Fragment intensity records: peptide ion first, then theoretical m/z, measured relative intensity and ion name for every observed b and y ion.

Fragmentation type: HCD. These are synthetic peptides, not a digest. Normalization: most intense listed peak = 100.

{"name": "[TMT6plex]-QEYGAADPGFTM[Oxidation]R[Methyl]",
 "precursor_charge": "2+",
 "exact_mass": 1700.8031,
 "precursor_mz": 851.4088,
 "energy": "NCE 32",
 "mz_values": [189.135,358.229,487.271,650.335,707.356,738.360,778.393,849.430,964.457,1052.483,1118.532,1215.546,1265.600],
 "intensity_values": [7,13,15,8,5,49,7,7,100,1,2,1,2],
 "annotation": ["y1","b1","b2","b3","b4","y6","b5","b6","b7","y10","b9","y11","b10"]}

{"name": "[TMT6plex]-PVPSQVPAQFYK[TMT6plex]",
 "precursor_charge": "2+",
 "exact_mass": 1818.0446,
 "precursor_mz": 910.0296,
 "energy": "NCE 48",
 "mz_values": [327.223,376.276,426.291,523.344,539.339,610.376,686.407,738.435,814.466,837.503,885.503,982.556],
 "intensity_values": [24,40,100,2,21,15,9,19,3,3,2,6],
 "annotation": ["b1","y1","b2","b3","y2","b4","y3","b5","y4","b6","y5","y6"]}

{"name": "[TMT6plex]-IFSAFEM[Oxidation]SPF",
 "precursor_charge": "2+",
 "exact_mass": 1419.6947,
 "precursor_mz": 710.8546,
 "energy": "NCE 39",
 "mz_values": [166.086,263.139,343.254,350.171,490.323,577.355,648.392,795.460,924.503,1071.538,1158.570],
 "intensity_values": [4,100,16,9,11,20,45,37,55,11,4],
 "annotation": ["y1","y2","b1","y3","b2","b3","b4","b5","b6","b7","b8"]}

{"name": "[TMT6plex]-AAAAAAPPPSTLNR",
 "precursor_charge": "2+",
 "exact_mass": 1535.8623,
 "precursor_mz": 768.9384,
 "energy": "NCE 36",
 "mz_values": [175.119,301.207,372.244,392.719,441.246,443.282,514.319,585.356,656.393,687.378,784.431,881.484,952.521,1023.558,1094.595,1165.632,1236.670],
 "intensity_values": [12,7,8,15,11,9,12,23,42,15,18,100,31,22,19,14,12],
 "annotation": ["y1","b1","b2","y7 2+","y8 2+","b3","b4","b5","b6","y6","y7","y8","y9","y10","y11","y12","y13"]}

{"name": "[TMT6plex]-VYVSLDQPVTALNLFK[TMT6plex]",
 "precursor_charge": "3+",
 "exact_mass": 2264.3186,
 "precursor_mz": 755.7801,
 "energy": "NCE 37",
 "mz_values": [329.239,376.276,492.302,523.344,591.370,636.428,678.402,680.414,750.471,791.486,863.555,906.513,934.592,1034.572,1131.625,1230.693,1231.761],
 "intensity_values": [13,61,16,70,34,30,29,4,51,21,24,55,13,100,3,5,6],
 "annotation": ["b1","y1","b2","y2","b3","y3","b4","y10 2+","y4","b5","y5","b6","y6","b7","b8","b9","y9"]}

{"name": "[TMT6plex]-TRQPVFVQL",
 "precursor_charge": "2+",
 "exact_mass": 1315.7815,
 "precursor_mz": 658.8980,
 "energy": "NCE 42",
 "mz_values": [132.102,260.160,331.218,356.719,406.253,479.787,487.319,529.321,593.351,615.378,712.430,811.499,958.567,986.578,1057.636],
 "intensity_values": [13,9,5,19,74,100,25,29,13,8,4,21,37,4,9],
 "annotation": ["y1","y2","b1","b4 2+","b5 2+","b6 2+","b2","b7 2+","b8 2+","b3","b4","b5","b6","y8","b7"]}

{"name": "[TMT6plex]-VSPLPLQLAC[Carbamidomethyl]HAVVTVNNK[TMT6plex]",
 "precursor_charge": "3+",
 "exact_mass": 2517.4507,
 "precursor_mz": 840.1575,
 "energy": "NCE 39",
 "mz_values": [329.239,376.276,416.271,490.319,604.362,626.407,703.430,723.410,758.929,804.478,808.463,836.544,903.546,1002.615,1073.652,1077.687,1148.724,1308.755],
 "intensity_values": [42,89,26,16,37,100,21,16,26,47,11,26,42,26,21,16,16,21],
 "annotation": ["b1","y1","b2","y2","y3","b4","y4","b11 2+","b12 2+","y5","b13 2+","b6","y6","y7","y8","b8","b9","b10"]}

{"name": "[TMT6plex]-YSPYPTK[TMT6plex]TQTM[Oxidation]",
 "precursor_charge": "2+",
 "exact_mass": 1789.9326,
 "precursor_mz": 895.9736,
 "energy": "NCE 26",
 "mz_values": [166.053,267.101,393.234,395.159,480.266,496.207,526.286,648.374,656.344,698.897,699.860,740.382,762.927,813.451,853.465,938.482,1051.566,1295.740,1311.682,1398.714],
 "intensity_values": [3,7,74,4,100,5,3,25,9,22,12,46,45,60,7,4,27,3,16,12],
 "annotation": ["y1","y2","b1","y3","b2","y4","y7 2+","b7 2+","y9 2+","b8 2+","y10 2+","b4","b9 2+","b10 2+","y5","b6","y7","b7","y9","y10"]}

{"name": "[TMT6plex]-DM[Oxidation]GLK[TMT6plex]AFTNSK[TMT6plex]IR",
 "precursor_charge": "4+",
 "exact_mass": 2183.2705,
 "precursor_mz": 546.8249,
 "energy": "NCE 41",
 "mz_values": [175.119,288.203,323.234,345.197,366.750,423.772,474.295,508.320,510.302,545.820,546.015,547.830,549.254,565.022,583.348,614.034,619.354,633.032,670.727,846.536,947.584],
 "intensity_values": [100,9,4,48,9,26,9,13,22,13,13,13,9,61,39,4,9,9,4,4,4],
 "annotation": ["y1","y2","y3 2+","b1","y4 2+","y5 2+","y6 2+","y9 3+","b5 2+","b6 2+","y10 3+","y7 2+","b3","y11 3+","y8 2+","y12 3+","b7 2+","b11 3+","b12 3+","y5","y6"]}

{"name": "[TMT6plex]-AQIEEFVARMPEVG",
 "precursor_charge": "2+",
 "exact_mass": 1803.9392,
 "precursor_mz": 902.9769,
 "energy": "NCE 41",
 "mz_values": [175.108,301.207,304.150,401.203,429.266,532.244,542.350,637.359,671.393,688.345,759.382,800.435,815.927,858.450,947.504,1005.519,1046.572,1117.609,1134.561,1263.604,1376.688,1504.746],
 "intensity_values": [5,97,3,27,100,7,37,17,40,9,10,79,5,6,51,16,16,13,15,11,7,3],
 "annotation": ["y2","b1","y3","y4","b2","y5","b3","b9 2+","b4","y6","y7","b5","b12 2+","y8","b6","y9","b7","b8","y10","y11","y12","y13"]}